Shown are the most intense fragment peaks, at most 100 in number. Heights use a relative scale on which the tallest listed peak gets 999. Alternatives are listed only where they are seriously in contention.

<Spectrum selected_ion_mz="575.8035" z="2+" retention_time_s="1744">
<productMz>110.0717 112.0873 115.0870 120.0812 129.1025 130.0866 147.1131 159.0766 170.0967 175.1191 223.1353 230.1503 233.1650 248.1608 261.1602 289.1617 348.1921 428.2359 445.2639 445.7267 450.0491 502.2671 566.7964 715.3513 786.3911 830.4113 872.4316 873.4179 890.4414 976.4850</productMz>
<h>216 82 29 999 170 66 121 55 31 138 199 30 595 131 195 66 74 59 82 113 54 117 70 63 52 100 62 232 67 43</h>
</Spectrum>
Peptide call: FLSAATDRNR, 99%
Chemical formula: C48H79N17O16
Mass error: +2.9 ppm
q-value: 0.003
Protein match: Complement C3 (C3, A0A9L0RG95)
Measured neutral mass: 1149.592 Da
Stretches of unproven order: A4-D7
Assigned peaks: [(112.0873, "immonium R-NH3"), (120.0812, "immonium F"), (159.0766, "internal SA"), (175.1191, "y1"), (233.1650, "a2"), (261.1602, "b2"), (289.1617, "y2"), (348.1921, "b3"), (428.2359, "y3-NH3"), (445.2639, "y3"), (445.7267, "y8++"), (502.2671, "y9++"), (566.7964, "p-H2O++"), (715.3513, "y6-NH3"), (786.3911, "y7-NH3"), (872.4316, "y8-H2O"), (873.4179, "y8-NH3"), (890.4414, "y8"), (976.4850, "b9")]

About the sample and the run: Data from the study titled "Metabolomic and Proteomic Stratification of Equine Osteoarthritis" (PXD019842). Sample: Equus caballus. Experimental condition: material: synovial fluid; extract: ProteoMiner depleted. Proteins were digested with trypsin. The experiment used Q Exactive as its mass spectrometer.